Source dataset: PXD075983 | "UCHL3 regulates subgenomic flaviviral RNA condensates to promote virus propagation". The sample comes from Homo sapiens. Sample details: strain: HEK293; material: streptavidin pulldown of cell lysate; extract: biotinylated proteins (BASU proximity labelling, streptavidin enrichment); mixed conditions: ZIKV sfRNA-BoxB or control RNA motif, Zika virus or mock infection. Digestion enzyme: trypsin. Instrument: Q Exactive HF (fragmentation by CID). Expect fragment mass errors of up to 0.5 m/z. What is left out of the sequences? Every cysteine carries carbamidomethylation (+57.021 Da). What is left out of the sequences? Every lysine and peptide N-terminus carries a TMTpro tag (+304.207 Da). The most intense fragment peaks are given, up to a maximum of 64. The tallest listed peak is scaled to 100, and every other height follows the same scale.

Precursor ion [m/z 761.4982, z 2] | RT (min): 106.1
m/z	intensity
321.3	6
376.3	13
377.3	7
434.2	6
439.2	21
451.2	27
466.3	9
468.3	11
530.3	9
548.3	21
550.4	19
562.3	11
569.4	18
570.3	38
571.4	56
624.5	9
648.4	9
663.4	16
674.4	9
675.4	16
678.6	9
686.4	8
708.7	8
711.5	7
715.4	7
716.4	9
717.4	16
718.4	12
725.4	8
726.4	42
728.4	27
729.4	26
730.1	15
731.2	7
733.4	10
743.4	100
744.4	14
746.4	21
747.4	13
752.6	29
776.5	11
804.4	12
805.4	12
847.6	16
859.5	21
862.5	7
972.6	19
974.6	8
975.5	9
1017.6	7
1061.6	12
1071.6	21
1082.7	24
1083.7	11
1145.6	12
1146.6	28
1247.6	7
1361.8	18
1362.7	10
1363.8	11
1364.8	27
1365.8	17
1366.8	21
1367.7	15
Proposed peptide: EQIALLVK - 99%
Elemental formula: C58[13C]14H126N12[15N]4O18 | Precursor mass error: +2.1 ppm | Matched intensity: 25% | Taxon: Homo sapiens | Order taken from the database: E1-Q2
Marked peaks: 451.2 (y1), 550.4 (y2), 663.4 (y3), 776.5 (y4), 847.6 (y5), 562.3 (b2), 675.4 (b3), 746.4 (b4), 859.5 (b5), 972.6 (b6), 1071.6 (b7), 728.4 (b4-H2O), 752.6 (prec-H2O 2+), 747.4 (b4 isotope)